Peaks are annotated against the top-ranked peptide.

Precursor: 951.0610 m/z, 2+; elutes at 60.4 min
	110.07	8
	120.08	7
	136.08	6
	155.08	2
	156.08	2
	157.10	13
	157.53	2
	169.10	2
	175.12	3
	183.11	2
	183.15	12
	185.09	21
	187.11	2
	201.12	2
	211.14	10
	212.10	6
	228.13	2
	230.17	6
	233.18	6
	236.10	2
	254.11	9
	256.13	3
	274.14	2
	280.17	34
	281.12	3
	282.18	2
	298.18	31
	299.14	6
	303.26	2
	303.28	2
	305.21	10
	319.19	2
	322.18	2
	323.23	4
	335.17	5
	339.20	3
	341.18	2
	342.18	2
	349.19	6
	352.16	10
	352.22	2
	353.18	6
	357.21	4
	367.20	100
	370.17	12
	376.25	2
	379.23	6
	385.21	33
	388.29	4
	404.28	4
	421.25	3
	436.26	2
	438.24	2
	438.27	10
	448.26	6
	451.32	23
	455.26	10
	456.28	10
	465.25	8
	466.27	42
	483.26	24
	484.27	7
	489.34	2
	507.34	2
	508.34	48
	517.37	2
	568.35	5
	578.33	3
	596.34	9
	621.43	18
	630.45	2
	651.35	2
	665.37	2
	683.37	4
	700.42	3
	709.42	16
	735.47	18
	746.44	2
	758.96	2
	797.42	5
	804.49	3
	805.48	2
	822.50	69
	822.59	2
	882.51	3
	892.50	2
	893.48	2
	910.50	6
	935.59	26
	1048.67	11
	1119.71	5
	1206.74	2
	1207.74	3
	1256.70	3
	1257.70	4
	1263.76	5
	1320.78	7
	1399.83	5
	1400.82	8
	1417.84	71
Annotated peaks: 451.32 [y1] | 508.34 [y2] | 621.43 [y3] | 735.47 [y4] | 822.50 [y5] | 935.59 [y6] | 1048.67 [y7] | 1119.71 [y8] | 1206.74 [y9] | 1263.76 [y10] | 1320.78 [y11] | 1417.84 [y12] | 709.42 [y12²⁺] | 758.96 [y13²⁺] | 185.09 [b2] | 298.18 [b3] | 385.21 [b4] | 484.27 [b5] | 804.49 [y5-H2O] | 805.48 [y5-NH3] | 1399.83 [y12-H2O] | 1400.82 [y12-NH3] | 700.42 [y12-H2O²⁺] | 280.17 [b3-H2O] | 367.20 [b4-H2O] | 466.27 [b5-H2O] | 157.10 [a2] | 357.21 [a4] | 456.28 [a5] | 155.08 [PG internal] | 169.10 [SV-H2O internal] | 183.11 [IS-H2O internal] | 183.15 [PI-CO internal] | 187.11 [SV internal] | 201.12 [IS internal] | 211.14 [PI internal] | 212.10 [PGG internal] | 228.13 [NL internal] | 299.14 [PGGS internal] | 341.18 [SVPG internal] | 370.17 [PGGSA internal] | 483.26 [PGGSAL internal] | 305.21 [whole tag]
Call: SPISVPGGSALISNLGK(tmtpro) (99%)
Mods: a TMTpro tag on K17
Mass error: +6.3 ppm
Backbone bonds with an ion: 15 of 16
Source protein: Host cell factor 1 (HCFC1, P51610)
Taxon: Homo sapiens

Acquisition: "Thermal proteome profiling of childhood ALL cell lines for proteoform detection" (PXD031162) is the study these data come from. Sampled organism(s): Homo sapiens. The sample: material: cells; health: childhood B cell precursor acute lymphoblastic leukemia; extract: soluble protein after heat treatment; fraction: 55. Proteins were proteolysed with trypsin. Precursors were fragmented using HCD; instrument: Q Exactive HF.